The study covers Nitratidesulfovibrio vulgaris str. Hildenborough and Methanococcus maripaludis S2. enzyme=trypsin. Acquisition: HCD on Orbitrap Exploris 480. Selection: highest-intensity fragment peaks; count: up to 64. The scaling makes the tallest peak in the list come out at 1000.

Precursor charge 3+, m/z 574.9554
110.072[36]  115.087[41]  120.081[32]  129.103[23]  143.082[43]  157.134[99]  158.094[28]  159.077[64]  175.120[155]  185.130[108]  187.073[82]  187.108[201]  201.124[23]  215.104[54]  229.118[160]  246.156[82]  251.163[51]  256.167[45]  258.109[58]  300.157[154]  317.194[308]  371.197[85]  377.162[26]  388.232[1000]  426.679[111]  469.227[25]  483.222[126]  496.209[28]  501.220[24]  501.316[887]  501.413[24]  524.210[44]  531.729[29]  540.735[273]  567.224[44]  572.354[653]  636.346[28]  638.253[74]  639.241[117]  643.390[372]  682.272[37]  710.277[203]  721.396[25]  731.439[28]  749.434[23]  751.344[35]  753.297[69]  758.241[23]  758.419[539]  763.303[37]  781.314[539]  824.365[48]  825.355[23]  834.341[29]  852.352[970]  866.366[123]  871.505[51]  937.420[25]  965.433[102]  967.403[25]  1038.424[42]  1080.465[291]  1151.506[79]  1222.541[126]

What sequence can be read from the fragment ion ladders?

Precursor m/z 574.9554, charge 3+, neutral mass 1721.844 Da.

y ions in order from the C-terminus, measured from water plus a proton (19.018):
y1 175.120: +156.102 = R
y2 246.156: +71.036 = A
y3 317.194: +71.038 = A
y4 388.232: +71.038 = A
y5 501.316: +113.084 = L/I
y6 572.354: +71.038 = A
y7 643.390: +71.036 = A
y8 758.419: +115.029 = D
y9 871.505: +113.086 = L/I
Interval from the last y ion to the full peptide (MH+): 851.35 = a gap, left open

b-ion ladder, read starting at the N-terminus, from a single proton (1.007):
b2 215.104: +214.097 = possibly D + V
b ion 524.210: +309.106 = a gap, left open
b ion 639.241: +115.031 = D
b ion 710.277: +71.036 = A
b ion 781.314: +71.037 = A
b ion 852.352: +71.038 = A
b ion 965.433: +113.081 = L/I
b ion 1080.465: +115.032 = D
b ion 1151.506: +71.041 = A
b ion 1222.541: +71.035 = A

Partial sequence: (214.097 Da)(309.106 Da)DAAALDAALAAAR. L = Leu or Ile.

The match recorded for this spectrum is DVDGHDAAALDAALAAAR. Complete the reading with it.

- DV: calculated 214.095, observed 214.097
- DGH: calculated 309.107, observed 309.106
Whole peptide: calculated 1721.833 Da, measured 1721.844.

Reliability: firm, 99%
Assigned peaks:
110.072 immonium H
115.087 internal AA-CO
143.082 internal AA
157.134 internal AL-CO
158.094 y1-NH3
159.077 internal DA-CO
175.120 y1
185.130 internal AL
187.073 internal DA
187.108 a2
201.124 internal LD-CO
215.104 b2
229.118 internal LD
246.156 y2
251.163 y5^2
256.167 internal AAL
258.109 internal DAA
300.157 internal ALD
317.194 y3
371.197 internal AALD
388.232 y4
426.679 b9^2
483.222 b10^2
501.316 y5
524.210 b5
531.729 b11-H2O^2
540.735 b11^2
572.354 y6
639.241 b6
643.390 y7
710.277 b7
758.419 y8
763.303 b8-H2O
781.314 b8
834.341 b9-H2O
852.352 b9
871.505 y9
965.433 b10
1080.465 b11
1151.506 b12
1222.541 b13